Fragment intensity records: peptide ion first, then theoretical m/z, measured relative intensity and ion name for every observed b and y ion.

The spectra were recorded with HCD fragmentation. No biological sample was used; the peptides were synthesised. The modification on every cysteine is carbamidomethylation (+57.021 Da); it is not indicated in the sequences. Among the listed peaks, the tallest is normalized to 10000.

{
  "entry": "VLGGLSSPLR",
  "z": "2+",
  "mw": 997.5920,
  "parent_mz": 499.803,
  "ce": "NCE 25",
  "mzs": [786.447,213.160,559.320,450.269,729.425,472.288,899.531,327.203,672.404,270.181,440.287,385.256,175.119,393.727,527.319,336.706,365.216,614.351,288.203,711.404,824.488],
  "intensities": [10000,3308,2549,983,765,692,684,625,477,382,355,338,116,113,64,35,26,22,20,10,8],
  "annotation": ["y8","b2","y5","y9²⁺","y7","y4","y9","b4","y6","b3","b5","y3","y1","y8²⁺","b6","y6²⁺","y7²⁺","b7","y2","b8","b9"]
}

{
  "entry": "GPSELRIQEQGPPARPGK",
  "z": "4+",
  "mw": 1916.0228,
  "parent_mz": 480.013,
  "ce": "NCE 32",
  "mzs": [625.378,361.719,155.081,722.431,779.452,588.323,147.113,390.230,516.299,528.325,773.944,569.796,301.187,559.313,598.307,242.114,454.259,505.767,518.780,313.193,857.455,907.511,717.402,204.134,478.604,808.929,582.810,639.352,753.425,303.175,441.246,1010.527,620.674,457.288,1036.553,881.484],
  "intensities": [10000,4565,3257,3127,3069,2009,1737,1174,1127,978,877,872,737,642,629,568,513,450,429,427,366,332,299,233,216,196,193,188,184,182,179,164,160,143,135,133],
  "annotation": ["y6","y7²⁺","b2","y7","y8","y16³⁺","y1","y8²⁺","y14³⁺","y5","y14²⁺","b10²⁺","y3","y15³⁺","b11²⁺","b3","y9²⁺","b9²⁺","y10²⁺","y6²⁺","b16²⁺","y9","y13²⁺","y2","y13³⁺","b15²⁺","y11²⁺","y12²⁺","b7","y9³⁺","b8²⁺","b9","y17³⁺","y4","y10","b8"]
}

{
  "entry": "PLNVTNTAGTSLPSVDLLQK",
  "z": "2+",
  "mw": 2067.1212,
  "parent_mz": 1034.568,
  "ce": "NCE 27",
  "mzs": [899.520,325.187,1257.705,424.255,1328.742,1099.636,1429.790,525.303,1644.880,1543.833,1200.683,616.366,811.431,1012.604,1169.616,501.340,211.144,740.394,715.398,639.346,388.255,275.171,1056.532,969.500,147.113],
  "intensities": [10000,5151,5078,3486,3467,3035,2104,2090,1996,1974,1801,1769,1750,1699,1655,1650,1455,1421,1407,1246,1225,1219,1003,840,731],
  "annotation": ["y8","b3","y12","b4","y13","y10","y14","b5","y16","y15","y11","y5","b8","y9","b12","y4","b2","b7","y14²⁺","b6","y3","y2","b11","b10","y1"]
}

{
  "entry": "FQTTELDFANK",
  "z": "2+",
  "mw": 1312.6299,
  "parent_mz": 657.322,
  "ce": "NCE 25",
  "mzs": [1038.510,276.134,937.463,707.372,836.415,147.113,479.261,594.288,377.182,583.788,261.156,332.193],
  "intensities": [10000,8418,3542,2250,2230,2058,1663,1462,1403,901,757,699],
  "annotation": ["y9","b2","y8","y6","y7","y1","y4","y5","b3","y10²⁺","y2","y3"]
}

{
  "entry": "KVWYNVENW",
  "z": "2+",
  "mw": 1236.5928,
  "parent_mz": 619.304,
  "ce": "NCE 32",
  "mzs": [205.097,790.425,319.140,919.467,414.250,1033.510,691.356,577.313,228.171],
  "intensities": [10000,3867,3274,2612,2473,2458,2191,1699,947],
  "annotation": ["y1","b6","y2","b7","b3","b8","b5","b4","b2"]
}

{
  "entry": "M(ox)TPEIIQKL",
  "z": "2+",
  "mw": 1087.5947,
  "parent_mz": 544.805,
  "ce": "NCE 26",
  "mzs": [840.519,249.090,420.763,260.197,501.340,388.255,614.424,588.270,829.412,701.354,743.466,941.567,479.257,132.102,475.186,957.507,471.287],
  "intensities": [10000,4905,2751,1377,898,768,686,401,362,352,337,297,243,204,197,128,113],
  "annotation": ["y7","b2","y7²⁺","y2","y4","y3","y5","b5","b7","b6","y6","y8","b8²⁺","y1","b4","b8","y8²⁺"]
}

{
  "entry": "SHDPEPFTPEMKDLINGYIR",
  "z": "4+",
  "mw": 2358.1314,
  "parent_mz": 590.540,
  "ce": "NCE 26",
  "mzs": [724.882,483.590,566.221,622.331,775.406,456.198,810.342,332.140,225.098,508.288,340.125,911.389,611.834,963.526,405.674,735.415,676.356,517.273,663.273,1222.661,175.119,812.869,869.411,437.178,311.669,288.203,451.266,897.466,1091.621],
  "intensities": [10000,4739,2869,2571,2566,2275,2029,1296,1091,1026,1024,959,906,862,847,662,592,532,437,423,421,353,339,337,328,326,326,308,267],
  "annotation": ["y12²⁺","y12³⁺","b5","y5","y13²⁺","b8²⁺","b7","b6²⁺","b2","y4","b3","b8","y10²⁺","y8","b7²⁺","y6","y11²⁺","y13³⁺","b6","y10","y1","b14²⁺","b15²⁺","b4","y5²⁺","y2","y3","y15²⁺","y9"]
}

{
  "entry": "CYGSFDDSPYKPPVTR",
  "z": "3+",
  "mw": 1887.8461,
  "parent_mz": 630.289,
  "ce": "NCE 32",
  "mzs": [569.341,783.383,957.552,522.795,711.357,1044.584,175.119,285.174,472.288,697.436,580.309,637.822,479.279,754.873,1159.611,860.499],
  "intensities": [10000,5400,3647,2194,1881,1214,1207,977,922,889,878,756,754,645,527,518],
  "annotation": ["y5","y14²⁺","y8","y9²⁺","y12²⁺","y9","y1","y5²⁺","y4","y6","y10²⁺","y11²⁺","y8²⁺","y13²⁺","y10","y7"]
}

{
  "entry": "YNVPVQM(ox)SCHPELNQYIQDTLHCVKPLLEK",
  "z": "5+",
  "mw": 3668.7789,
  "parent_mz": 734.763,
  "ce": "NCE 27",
  "mzs": [278.114,790.927,847.469,377.182,726.898,813.430,907.403,929.001,562.318,669.384,843.374,599.376,988.935,990.482,986.570,786.353,941.470,276.155,1219.641,1066.191,565.315,1123.629,147.113,389.239,618.860,1098.542,701.362,1050.051,993.030,573.303,619.669,1106.593,912.460,826.540,527.620,474.235,484.934],
  "intensities": [10000,3237,2642,2092,1431,1178,1069,1012,643,602,581,504,444,402,338,291,279,246,242,241,241,240,229,210,194,192,189,186,176,165,155,152,136,122,119,99,75],
  "annotation": ["b2","y13²⁺","y14²⁺","b3","y12²⁺","y20³⁺","b15²⁺","y15²⁺","y9²⁺","y11²⁺","b14²⁺","y5","b16²⁺","y24³⁺","y8","b13²⁺","y23³⁺","y2","y20²⁺","y26³⁺","y14³⁺","y9","y1","y3","y10²⁺","y27³⁺","b6","y17²⁺","y16²⁺","b5","y15³⁺","y18²⁺","y22³⁺","y7","y13³⁺","b4","y12³⁺"]
}

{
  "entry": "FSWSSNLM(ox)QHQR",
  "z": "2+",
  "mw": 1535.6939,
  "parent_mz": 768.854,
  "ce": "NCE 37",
  "mzs": [568.295,175.119,1116.521,303.178,440.236,1029.489,235.108,828.414,715.330,942.457,558.764,414.711],
  "intensities": [10000,7778,6631,6313,5981,5435,3591,3411,3359,2810,2104,1837],
  "annotation": ["y4","y1","y9","y2","y3","y8","b2","y6","y5","y7","y9²⁺","y6²⁺"]
}

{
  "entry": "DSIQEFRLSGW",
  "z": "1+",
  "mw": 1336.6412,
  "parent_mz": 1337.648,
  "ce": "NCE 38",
  "mzs": [1222.621,765.404,876.421,444.209,573.251,316.150,262.119,894.447],
  "intensities": [10000,7061,4197,3560,3474,2240,1483,1130],
  "annotation": ["y10","y6","b7","b4","b5","b3","y2","y7"]
}

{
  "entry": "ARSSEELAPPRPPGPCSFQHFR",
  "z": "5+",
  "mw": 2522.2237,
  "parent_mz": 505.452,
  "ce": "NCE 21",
  "mzs": [560.612,660.295,584.291,528.261,773.379,387.193,422.712,791.888,844.416,531.252,330.651,840.415,402.210,621.986,322.187,431.230,459.246,539.748,587.305,266.130,175.119,821.405,411.206,734.373,597.293,743.362,495.910,228.146,315.178,367.690],
  "intensities": [10000,1473,1254,1060,948,802,695,614,305,247,224,85,59,44,42,41,40,39,38,31,28,28,27,23,21,19,17,16,14,14],
  "annotation": ["y14³⁺","b6","y15³⁺","y13³⁺","b7","b7²⁺","b8²⁺","y13²⁺","b8","b5","b6²⁺","y14²⁺","b4","y16³⁺","y2","b12³⁺","y3","y8²⁺","y4","b5²⁺","y1","y6","y6²⁺","y5","b17³⁺","y12²⁺","y12³⁺","b2","b3","y5²⁺"]
}

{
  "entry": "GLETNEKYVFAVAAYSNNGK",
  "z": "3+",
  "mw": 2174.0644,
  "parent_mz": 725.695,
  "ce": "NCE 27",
  "mzs": [824.390,753.353,682.315,626.814,519.252,1252.621,923.458,676.348,1034.515,591.295,432.220,171.113,994.495,935.447,318.177,711.867,1181.584,517.761,1351.689,644.289,1141.564,300.155,147.113,341.661,377.180,204.134,747.385,938.465,887.942,412.698,462.233,468.227,515.246,401.203],
  "intensities": [10000,9395,8530,5186,4136,3596,2749,2388,2208,2095,1556,1481,1327,1097,1083,1009,862,836,595,561,487,440,375,375,359,305,301,269,268,260,230,216,208,202],
  "annotation": ["y8","y7","y6","b11²⁺","y5","b11","y9","b12²⁺","b9","b10²⁺","y4","b2","y10","b8","y3","b13²⁺","b10","b9²⁺","b12","b6","y11","b3","y1","y6²⁺","y7²⁺","y2","b14²⁺","y17²⁺","y16²⁺","y8²⁺","y9²⁺","b8²⁺","b5","b4"]
}